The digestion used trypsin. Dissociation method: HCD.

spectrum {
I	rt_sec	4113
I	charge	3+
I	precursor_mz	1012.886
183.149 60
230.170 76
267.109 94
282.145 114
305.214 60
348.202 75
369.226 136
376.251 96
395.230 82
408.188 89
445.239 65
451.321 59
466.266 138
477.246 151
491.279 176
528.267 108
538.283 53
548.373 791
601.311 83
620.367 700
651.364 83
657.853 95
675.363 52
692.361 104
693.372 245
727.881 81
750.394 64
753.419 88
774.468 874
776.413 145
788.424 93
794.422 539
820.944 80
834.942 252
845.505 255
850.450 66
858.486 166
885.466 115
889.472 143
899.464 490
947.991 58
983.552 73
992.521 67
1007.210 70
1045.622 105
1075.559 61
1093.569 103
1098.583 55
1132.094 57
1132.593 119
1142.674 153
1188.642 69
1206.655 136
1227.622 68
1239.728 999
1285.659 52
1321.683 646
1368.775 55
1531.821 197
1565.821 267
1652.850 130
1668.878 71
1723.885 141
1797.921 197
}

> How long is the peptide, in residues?
Number of residues: 23.

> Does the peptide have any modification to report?
Yes, the peptide bears a TMTpro tag on the N-terminus and a TMTpro tag on K23.

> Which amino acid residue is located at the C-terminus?
The residue is lysine (K).

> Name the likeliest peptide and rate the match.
{"[TMTpro]-ADTTTPTTIDPIHEPPSLAPEPK[TMTpro]": 0.99}

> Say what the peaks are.
267.109 [int(HE)] | 282.145 [int(PPS)] | 305.214 [tag ion] | 348.202 [int(PIH)] | 376.251 [b1] | 395.230 [int(PPSL)] | 451.321 [y1] | 466.266 [int(PPSLA)] | 477.246 [int(PIHE)] | 491.279 [b2] | 528.267 [int(PTTID)] | 548.373 [y2] | 620.367 [y9++] | 675.363 [b4-H2O] | 693.372 [b4] | 753.419 [y11++] | 774.468 [y4] | 776.413 [b5-H2O] | 794.422 [b5] | 834.942 [b13++] | 845.505 [y5] | 858.486 [y13++] | 899.464 [b14++] | 947.991 [b15++] | 992.521 [b7] | 1007.210 [precursor-NH3+++] | 1045.622 [y7] | 1075.559 [b8-H2O] | 1093.569 [b8] | 1132.094 [b19++] | 1132.593 [b19++ 13C] | 1142.674 [y8] | 1188.642 [b9-H2O] | 1206.655 [b9] | 1239.728 [y9] | 1321.683 [b10] | 1368.775 [y10] | 1531.821 [b12] | 1668.878 [b13] | 1797.921 [b14]

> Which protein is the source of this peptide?
Bromodomain-containing protein 4 (Brd4, Q9ESU6), residues 293 to 315.

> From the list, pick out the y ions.
y1, y2, y4, y5, y7, y8, y9, y10, y11 and y13.

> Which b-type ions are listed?
b1, b2, b4, b5, b7, b8, b9, b10, b12, b13, b14, b15 and b19.

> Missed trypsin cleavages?
Zero missed sites.